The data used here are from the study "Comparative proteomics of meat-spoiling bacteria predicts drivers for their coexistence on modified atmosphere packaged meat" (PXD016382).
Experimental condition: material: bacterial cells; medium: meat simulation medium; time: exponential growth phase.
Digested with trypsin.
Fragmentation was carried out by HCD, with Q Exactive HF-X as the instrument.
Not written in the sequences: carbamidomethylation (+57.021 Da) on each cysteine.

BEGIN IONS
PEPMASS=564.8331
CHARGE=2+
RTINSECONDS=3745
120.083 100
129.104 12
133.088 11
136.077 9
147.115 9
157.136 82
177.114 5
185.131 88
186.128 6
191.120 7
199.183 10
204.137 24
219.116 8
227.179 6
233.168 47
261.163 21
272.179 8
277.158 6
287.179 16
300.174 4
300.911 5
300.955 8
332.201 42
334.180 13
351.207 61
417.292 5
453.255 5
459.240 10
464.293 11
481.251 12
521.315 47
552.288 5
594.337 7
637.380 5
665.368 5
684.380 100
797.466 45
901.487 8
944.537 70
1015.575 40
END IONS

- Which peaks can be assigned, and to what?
  147.12 [y1+] | 204.14 [y2+] | 351.21 [y3+] | 464.29 [y4+] | 521.32 [y5+] | 261.16 [y5++] | 684.38 [y6+] | 797.47 [y7+] | 944.54 [y8+] | 1015.58 [y9+] | 185.13 [b2+] | 332.20 [b3+] | 129.10 [y1-H2O+] | 186.13 [y2-H2O+] | 334.18 [y3-NH3+] | 157.14 [a2+] | 191.12 [internal AF-CO] | 219.12 [internal AF] | 277.16 [internal LY] | 481.25 [internal FLYG] | 120.08 [immonium F] | 136.08 [immonium Y]

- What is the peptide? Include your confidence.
  IAFLYGIFGK
Assignment confidence: high
Lower-ranked matches: none in contention

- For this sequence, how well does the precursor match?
  Compared with the calculated m/z (564.8262), the error amounts to +12.2 ppm.

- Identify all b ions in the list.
  b2 and b3.